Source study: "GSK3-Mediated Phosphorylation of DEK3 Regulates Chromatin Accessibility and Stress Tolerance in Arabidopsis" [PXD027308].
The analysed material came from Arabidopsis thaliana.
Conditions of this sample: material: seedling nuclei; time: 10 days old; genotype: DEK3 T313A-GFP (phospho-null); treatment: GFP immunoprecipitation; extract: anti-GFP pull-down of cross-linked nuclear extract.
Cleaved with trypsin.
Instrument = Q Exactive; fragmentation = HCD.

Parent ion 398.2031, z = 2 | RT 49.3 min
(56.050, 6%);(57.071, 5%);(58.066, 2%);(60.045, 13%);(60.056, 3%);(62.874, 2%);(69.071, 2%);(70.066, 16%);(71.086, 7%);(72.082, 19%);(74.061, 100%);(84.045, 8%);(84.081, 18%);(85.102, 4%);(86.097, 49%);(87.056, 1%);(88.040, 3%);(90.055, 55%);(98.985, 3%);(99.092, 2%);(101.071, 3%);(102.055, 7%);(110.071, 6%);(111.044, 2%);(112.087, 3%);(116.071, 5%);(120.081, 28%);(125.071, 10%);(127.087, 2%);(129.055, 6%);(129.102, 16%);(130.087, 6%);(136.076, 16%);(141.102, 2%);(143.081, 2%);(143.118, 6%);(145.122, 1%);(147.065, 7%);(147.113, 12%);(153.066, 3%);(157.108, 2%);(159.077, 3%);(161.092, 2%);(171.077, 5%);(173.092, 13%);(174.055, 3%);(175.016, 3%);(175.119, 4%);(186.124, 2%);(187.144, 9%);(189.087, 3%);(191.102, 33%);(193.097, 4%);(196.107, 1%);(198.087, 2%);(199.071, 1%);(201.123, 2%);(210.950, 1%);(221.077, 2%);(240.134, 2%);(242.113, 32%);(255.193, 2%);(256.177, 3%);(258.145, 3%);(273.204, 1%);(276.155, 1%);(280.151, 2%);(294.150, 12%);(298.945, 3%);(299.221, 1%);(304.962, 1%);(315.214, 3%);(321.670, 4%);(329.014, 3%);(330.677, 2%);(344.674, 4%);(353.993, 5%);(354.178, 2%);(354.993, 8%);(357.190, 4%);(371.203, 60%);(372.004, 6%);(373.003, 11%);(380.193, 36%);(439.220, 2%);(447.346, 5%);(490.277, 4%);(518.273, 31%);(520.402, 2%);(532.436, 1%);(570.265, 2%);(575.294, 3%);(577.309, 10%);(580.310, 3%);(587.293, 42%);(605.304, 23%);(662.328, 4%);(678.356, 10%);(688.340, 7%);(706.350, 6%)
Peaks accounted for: y1 at 90.055, y2 at 191.102, b2 at 256.177, b3 at 371.203, b4 at 518.273, b5 at 605.304, b6 at 706.350, y2-H2O at 173.092, b3-NH3 at 354.178, b5-H2O at 587.293, b5-H2O++ at 294.150, b6-H2O at 688.340, b6-H2O++ at 344.674, a4 at 490.277, a5 at 577.309, a6 at 678.356, Imm-S at 60.045, Imm-V at 72.082, Imm-T at 74.061, Imm-D at 88.040, Imm-R-NH3 at 112.087, Imm-F at 120.081
Assignment: RVDFSTA
Estimated confidence: 0.95
Modifications: none; Elemental formula: C34H54N10O12; Explained intensity: 52%; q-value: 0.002; Observed mass: 794.392 Da; Cleavage: one end was not made by the enzyme; Order not fixed by the main ion series: R1-V2